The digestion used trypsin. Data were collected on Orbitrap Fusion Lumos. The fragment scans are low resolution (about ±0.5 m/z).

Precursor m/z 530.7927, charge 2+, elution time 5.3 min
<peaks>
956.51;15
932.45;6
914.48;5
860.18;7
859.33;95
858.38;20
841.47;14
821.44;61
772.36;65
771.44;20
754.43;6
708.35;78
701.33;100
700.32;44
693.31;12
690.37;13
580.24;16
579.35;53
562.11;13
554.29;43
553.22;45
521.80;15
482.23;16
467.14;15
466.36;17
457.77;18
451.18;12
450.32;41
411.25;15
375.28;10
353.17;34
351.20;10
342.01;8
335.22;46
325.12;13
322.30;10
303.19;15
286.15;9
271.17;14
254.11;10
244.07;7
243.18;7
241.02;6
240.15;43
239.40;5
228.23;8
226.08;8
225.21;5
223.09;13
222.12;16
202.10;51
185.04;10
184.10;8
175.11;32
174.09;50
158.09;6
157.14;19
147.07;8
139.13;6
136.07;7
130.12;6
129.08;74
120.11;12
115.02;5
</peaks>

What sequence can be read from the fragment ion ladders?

With m/z 530.7927 and charge 2+, the precursor has a neutral mass of 1059.571 Da.

Beginning at water plus a proton (19.018), read the y ions from the C-terminus:
y1 147.07: +128.05 = K/Q
y2 303.19: +156.12 = R
y3 450.32: +147.13 = F
y4 579.35: +129.03 = E
y5 708.35: +129.00 = E
y6 821.44: +113.09 = L/I
End of the y ladder to MH+: 239.14 = a gap, not read here

b series from the N-terminal end, starting value H+ (1.007):
b(n) 240.15: +239.14 = a gap, not read here
b(n) 353.17: +113.02 = L/I
b(n) 482.23: +129.06 = E
b(n) 914.48: +432.25 = a gap, not read here
What remains between the final b ion and the whole peptide (MH+, less water)? 128.09 = K/Q

Reading, N- to C-terminus: [gap 239.14]LEEFR(K/Q) (unresolved stretches are given as masses). L stands for leucine or isoleucine, which have the same mass.

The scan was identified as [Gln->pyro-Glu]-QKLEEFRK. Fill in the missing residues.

The gap of 239.14 is [Gln->pyro-Glu]-QK, calculated 239.127.
Whole peptide: calculated 1059.571 Da, measured 1059.571.

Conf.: near certain
Ion assignments: 120.11 [imm(F)], 129.08 [y1-H2O], 147.07 [y1], 222.12 [b2-H2O], 240.15 [b2], 286.15 [y2-NH3], 303.19 [y2], 325.12 [a3], 335.22 [b3-H2O], 353.17 [b3], 411.25 [y6++], 450.32 [y3], 451.18 [y3 13C], 457.77 [b7++], 482.23 [b4], 521.80 [precursor-H2O++], 579.35 [y4], 580.24 [y4 13C], 690.37 [y5-H2O], 708.35 [y5], 821.44 [y6], 914.48 [b7], 932.45 [y7-NH3]